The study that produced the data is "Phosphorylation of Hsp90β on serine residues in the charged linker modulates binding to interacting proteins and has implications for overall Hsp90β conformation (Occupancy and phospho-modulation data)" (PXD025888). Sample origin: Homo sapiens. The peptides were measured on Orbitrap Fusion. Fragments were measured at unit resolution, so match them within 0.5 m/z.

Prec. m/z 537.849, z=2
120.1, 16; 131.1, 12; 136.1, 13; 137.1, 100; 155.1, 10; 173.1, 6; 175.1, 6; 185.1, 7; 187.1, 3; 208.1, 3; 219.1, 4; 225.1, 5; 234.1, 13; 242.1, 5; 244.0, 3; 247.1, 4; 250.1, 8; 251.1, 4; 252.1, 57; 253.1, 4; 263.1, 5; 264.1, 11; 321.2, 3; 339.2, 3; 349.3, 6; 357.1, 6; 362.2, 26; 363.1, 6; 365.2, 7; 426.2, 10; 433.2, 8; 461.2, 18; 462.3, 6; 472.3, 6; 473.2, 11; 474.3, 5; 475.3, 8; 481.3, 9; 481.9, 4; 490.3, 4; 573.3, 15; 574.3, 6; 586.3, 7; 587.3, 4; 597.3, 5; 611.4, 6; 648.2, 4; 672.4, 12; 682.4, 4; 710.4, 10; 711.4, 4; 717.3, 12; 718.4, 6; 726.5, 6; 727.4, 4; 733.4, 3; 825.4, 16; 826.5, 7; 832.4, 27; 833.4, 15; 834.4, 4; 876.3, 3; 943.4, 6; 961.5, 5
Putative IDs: {"IK[+8.0142]VDFVIPK[+8.0142]": "99%"}
Modified residues: a heavy SILAC label on K2 and a heavy SILAC label on K9; Formula: C40[13C]12H87N7[15N]4O12; Bond coverage: 6 of 8; Protein: Cold shock domain-containing protein E1 (CSDE1, O75534); Precursor neutral mass: 1073.683 Da
Fragment matches: {"120.1": "immonium F", "137.1": "y1-H2O", "155.1": "y1", "234.1": "y2-H2O", "250.1": "b2", "252.1": "y2", "321.2": "a3", "349.3": "b3", "365.2": "y3", "481.3": "y8²⁺", "682.4": "a6", "710.4": "b6", "711.4": "b6 isotope", "726.5": "y6", "825.4": "y7", "826.5": "y7 isotope", "943.4": "y8-H2O", "961.5": "y8"}